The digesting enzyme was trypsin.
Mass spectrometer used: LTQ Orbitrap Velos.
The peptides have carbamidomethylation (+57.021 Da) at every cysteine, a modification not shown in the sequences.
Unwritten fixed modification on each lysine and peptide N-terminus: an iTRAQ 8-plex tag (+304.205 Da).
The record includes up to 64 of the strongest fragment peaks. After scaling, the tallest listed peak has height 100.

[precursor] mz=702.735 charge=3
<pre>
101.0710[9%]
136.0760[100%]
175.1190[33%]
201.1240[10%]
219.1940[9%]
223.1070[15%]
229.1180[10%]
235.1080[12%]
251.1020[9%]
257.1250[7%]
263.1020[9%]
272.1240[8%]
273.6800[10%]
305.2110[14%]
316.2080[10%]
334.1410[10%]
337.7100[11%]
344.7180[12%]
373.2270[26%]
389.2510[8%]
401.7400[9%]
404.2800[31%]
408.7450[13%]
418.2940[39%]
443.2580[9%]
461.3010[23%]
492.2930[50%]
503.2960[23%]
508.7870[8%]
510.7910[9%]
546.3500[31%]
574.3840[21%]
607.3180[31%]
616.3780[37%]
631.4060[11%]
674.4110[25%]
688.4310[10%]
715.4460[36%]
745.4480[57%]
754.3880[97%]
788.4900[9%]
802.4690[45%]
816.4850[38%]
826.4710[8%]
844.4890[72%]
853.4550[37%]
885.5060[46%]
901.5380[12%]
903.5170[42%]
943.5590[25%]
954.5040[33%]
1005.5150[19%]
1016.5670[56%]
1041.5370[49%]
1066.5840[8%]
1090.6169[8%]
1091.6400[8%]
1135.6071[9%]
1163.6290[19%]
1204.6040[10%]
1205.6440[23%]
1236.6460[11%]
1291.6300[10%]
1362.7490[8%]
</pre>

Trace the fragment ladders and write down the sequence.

Precursor m/z 702.735 at 3+ works out to 2105.183 Da neutral mass.

The y-ion series, read from the C-terminus, with a start of 19.018 (water plus a proton):
y1 175.1190: +156.1012 = R
y3 389.2510: +214.1320 = perhaps L/I + T (order unknown)
y4 503.2960: +114.0450 = N
y5 616.3780: +113.0820 = L/I
y6 715.4460: +99.0680 = V
y7 844.4890: +129.0430 = E
y8 943.5590: +99.0700 = V
y9 1090.6169: +147.0579 = F
y10 1205.6440: +115.0271 = D
Delta (MH+ - last y): 900.55 = residues not identified by this step

b series, reading in from the N-terminus, initial value a proton (1.007):
b1 418.2940: +417.2867 = L/I with the terminal +304.21
b2 546.3500: +128.0560 = Q
b3 674.4110: +128.0610 = Q
b4 745.4480: +71.0370 = A
b5 802.4690: +57.0210 = G
b6 901.5380: +99.0690 = V
b7 1016.5670: +115.0290 = D
b8 1163.6290: +147.0620 = F

Result: LQQAGVDFVEVLN(214.1320 Da)R, incomplete where a mass is shown. Leu and Ile weigh the same, so both are written L.

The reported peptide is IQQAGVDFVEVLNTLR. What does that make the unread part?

TL weighs 214.132, for the gap of 214.1320.
The whole peptide comes to 2105.179 Da, against 2105.183 measured.

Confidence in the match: 99%
Explained peaks: {"175.1190": "y1", "389.2510": "y3", "503.2960": "y4", "616.3780": "y5", "715.4460": "y6", "844.4890": "y7", "943.5590": "y8", "1090.6169": "y9", "1205.6440": "y10", "418.2940": "b1", "546.3500": "b2", "674.4110": "b3", "745.4480": "b4", "802.4690": "b5", "901.5380": "b6", "1016.5670": "b7", "1163.6290": "b8", "826.4710": "y7-H2O", "257.1250": "internal-QAG", "272.1240": "internal-GVD", "101.0710": "imm(Q)", "305.2110": "tag ion"}